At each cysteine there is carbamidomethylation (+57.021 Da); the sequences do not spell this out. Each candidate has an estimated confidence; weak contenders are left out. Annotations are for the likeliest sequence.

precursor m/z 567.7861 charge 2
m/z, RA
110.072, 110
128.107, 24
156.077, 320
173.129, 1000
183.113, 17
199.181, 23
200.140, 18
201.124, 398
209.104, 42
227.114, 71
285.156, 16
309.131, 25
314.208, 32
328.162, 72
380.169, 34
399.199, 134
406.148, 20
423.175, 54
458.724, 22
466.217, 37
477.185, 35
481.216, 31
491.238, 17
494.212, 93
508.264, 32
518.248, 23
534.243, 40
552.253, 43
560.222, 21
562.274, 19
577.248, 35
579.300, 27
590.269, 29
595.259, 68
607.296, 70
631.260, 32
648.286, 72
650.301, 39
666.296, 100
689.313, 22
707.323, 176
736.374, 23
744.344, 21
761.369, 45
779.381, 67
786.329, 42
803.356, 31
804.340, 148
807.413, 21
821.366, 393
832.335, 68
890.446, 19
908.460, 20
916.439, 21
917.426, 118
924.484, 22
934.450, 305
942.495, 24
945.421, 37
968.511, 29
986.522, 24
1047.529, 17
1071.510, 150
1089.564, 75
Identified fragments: 156.077 y_1 +H; 227.114 y_2 +A; 328.162 y_3 +T; 399.199 y_4 +A; 650.301 y_6 +NH; 707.323 y_7 +G; 821.366 y_8 +N; 934.450 y_9 +I; 1047.529 y_10 +I; 201.124 b_2 +SI; 314.208 b_3 +I; 736.374 b_7; 807.413 b_8 +A; 908.460 b_9 +T; 209.104 y_2-H2O; 518.248 y_5-H2O; 689.313 y_7-H2O; 803.356 y_8-H2O; 804.340 y_8-NH3; 916.439 y_9-H2O; 917.426 y_9-NH3; 458.724 y_9-H2O++; 183.113 b_2-H2O; 890.446 b_9-H2O; 173.129 a_2; 285.156 ING internal; 309.131 GNH internal; 380.169 GNHA internal; 423.175 NGNH internal; 110.072 immonium H
Peptide call: SIINGNHATAH
Confidence: 99%
Calculated mass: 1133.5578 Da; Bonds covered: 9 of 10; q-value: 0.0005; Residues whose order the peaks leave open: N6-H7

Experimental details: The sample under study is from Caenorhabditis elegans. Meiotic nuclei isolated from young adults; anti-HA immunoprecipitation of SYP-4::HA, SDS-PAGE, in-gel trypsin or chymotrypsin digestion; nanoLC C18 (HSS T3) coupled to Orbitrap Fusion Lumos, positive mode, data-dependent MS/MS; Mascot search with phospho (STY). Recorded for this sample: strain: syp-4::ha(ie29); gfp::cosa-1(meIs8); genotype: HA-tagged SYP-4, GFP-tagged COSA-1; material: meiotic nuclei from germline; time: young adult (48 hours after L1); medium: peptone-enriched nematode growth medium with E. coli OP50; treatment: bait: anti-HA antibody (SYP-4::HA); extract: anti-HA immunoprecipitation, in-gel digestion. Protease for the digest: chymotrypsin.